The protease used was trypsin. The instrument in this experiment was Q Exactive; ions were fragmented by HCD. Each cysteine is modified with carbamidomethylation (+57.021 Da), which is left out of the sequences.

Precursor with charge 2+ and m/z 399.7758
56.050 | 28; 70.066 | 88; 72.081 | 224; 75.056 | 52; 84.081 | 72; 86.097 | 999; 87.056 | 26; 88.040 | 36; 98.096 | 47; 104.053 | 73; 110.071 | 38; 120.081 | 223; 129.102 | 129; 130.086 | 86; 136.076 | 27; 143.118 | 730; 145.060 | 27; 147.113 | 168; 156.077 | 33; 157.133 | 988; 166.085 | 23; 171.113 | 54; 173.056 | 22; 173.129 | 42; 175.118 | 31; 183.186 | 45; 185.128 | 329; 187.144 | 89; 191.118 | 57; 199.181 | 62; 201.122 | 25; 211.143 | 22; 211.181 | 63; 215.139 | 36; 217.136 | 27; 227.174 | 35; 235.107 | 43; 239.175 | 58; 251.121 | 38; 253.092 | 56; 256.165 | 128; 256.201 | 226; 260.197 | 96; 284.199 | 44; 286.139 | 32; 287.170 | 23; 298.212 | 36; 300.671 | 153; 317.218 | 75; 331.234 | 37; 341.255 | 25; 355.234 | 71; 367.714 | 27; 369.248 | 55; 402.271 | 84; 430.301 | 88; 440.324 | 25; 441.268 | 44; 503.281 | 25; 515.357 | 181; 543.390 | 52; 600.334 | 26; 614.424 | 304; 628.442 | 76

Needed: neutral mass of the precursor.
The neutral mass is 797.537 Da, from (m/z − 1.00728) × 2.

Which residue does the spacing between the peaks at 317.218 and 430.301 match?
That is a gap of 113.083, so it matches leucine or isoleucine (L/I) (residue mass 113.084).

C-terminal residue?
Lysine, written K.

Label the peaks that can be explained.
K-NH3 immonium: 84.081
L/I immonium: 86.097
y1-H2O: 129.102
y1-NH3: 130.086
internal-LG-CO: 143.118
y1: 147.113
a2: 157.133
internal-LG: 171.113
b2: 185.128
internal-LL-CO: 199.181
internal-LL: 227.174
b3: 256.165
y2: 260.197
internal-LLG: 284.199
internal-IAL: 298.212
y3: 317.218
a4: 341.255
internal-ALLG: 355.234
b4: 369.248
y4: 430.301
y5: 543.390
y6: 614.424

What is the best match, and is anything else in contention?
AIALLGLK
Probability correct: 99%

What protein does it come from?
Uncharacterized protein (PSYICH_LOCUS13671, A0A9P0D4P7), residues 1404 to 1411.

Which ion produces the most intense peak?
For m/z 86.097, the assignment is L/I immonium: the immonium ion of leucine or isoleucine.

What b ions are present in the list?
b2, b3 and b4.